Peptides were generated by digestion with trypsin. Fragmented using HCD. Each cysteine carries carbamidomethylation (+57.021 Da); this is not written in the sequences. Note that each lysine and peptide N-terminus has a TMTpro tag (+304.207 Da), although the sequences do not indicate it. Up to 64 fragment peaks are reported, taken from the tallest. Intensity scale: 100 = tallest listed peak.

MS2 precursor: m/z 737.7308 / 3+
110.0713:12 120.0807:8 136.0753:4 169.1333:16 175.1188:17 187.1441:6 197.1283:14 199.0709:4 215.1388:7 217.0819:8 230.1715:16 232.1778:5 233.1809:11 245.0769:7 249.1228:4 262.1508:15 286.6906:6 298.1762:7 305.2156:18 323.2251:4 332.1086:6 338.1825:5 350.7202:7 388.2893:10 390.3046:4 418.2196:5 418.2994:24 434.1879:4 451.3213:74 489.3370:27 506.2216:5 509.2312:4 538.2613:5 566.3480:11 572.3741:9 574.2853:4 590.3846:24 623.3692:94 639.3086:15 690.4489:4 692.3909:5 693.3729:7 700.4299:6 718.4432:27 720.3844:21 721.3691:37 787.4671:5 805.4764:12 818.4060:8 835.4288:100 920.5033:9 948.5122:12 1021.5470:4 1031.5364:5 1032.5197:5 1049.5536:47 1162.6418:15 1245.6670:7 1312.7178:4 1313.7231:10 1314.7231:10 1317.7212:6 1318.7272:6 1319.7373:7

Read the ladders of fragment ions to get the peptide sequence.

The precursor is at m/z 737.7308, its charge is 3+, and its neutral mass is 2210.171 Da.

The y ladder begins at 19.018 (water plus a proton) and is read from the C-terminus:
y1 175.1188: +156.1010 = R
y2 262.1508: +87.0320 = S
y4 538.2613: +276.1105 = a mass that would fit E + F
y5 639.3086: +101.0473 = T
y7 835.4288: +196.1202 = a mass that would fit P + V
y8 948.5122: +113.0834 = L/I
Spacing between the final y ion and MH+: 1262.67 = unidentified residues

From the N-terminus, the b series, with one proton (1.007) as its origin:
b1 418.2994: +417.2921 = L/I with the terminal +304.21
b2 489.3370: +71.0376 = A
b3 590.3846: +101.0476 = T
b4 718.4432: +128.0586 = Q
b5 805.4764: +87.0332 = S
b6 920.5033: +115.0269 = maybe D
b7 1049.5536: +129.0503 = E
b8 1162.6418: +113.0882 = L/I

The complement of y 948.5122 lies 101.03 from b 1162.6418: T

Combined: LATQS(115.0269 Da)ELTL(196.1202 Da)T(276.1105 Da)SR. These steps give only the mass of each gap. Leu and Ile weigh the same, so both are written L.

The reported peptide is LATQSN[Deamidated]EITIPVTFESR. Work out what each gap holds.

The gap of 115.0269 is N[Deamidated], calculated 115.027.
The gap of 196.1202 is PV, calculated 196.121.
The gap of 276.1105 is FE, calculated 276.111.
Peptide mass: 2210.176 Da (calculated).

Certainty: confident, 99%
Matched peaks: 120.0807: F immonium; 169.1333: int PV-CO; 175.1188: y(1); 187.1441: int IT-CO; 197.1283: int PV; 199.0709: int ES-H2O; 215.1388: int IT; 217.0819: int ES; 245.0769: int N[Deamidated]E; 249.1228: int TF; 262.1508: y(2); 298.1762: int PVT; 305.2156: whole tag; 332.1086: int SN[Deamidated]E; 390.3046: a(1); 418.2196: y(7)++; 418.2994: b(1); 489.3370: b(2); 538.2613: y(4); 572.3741: b(3)-H2O; 574.2853: int PVTFE; 590.3846: b(3); 639.3086: y(5); 690.4489: a(4); 700.4299: b(4)-H2O; 718.4432: b(4); 787.4671: b(5)-H2O; 805.4764: b(5); 818.4060: y(7)-NH3; 835.4288: y(7); 920.5033: b(6); 948.5122: y(8); 1021.5470: a(7); 1031.5364: b(7)-H2O; 1032.5197: b(7)-NH3; 1049.5536: b(7); 1162.6418: b(8); 1245.6670: b(9)-H2O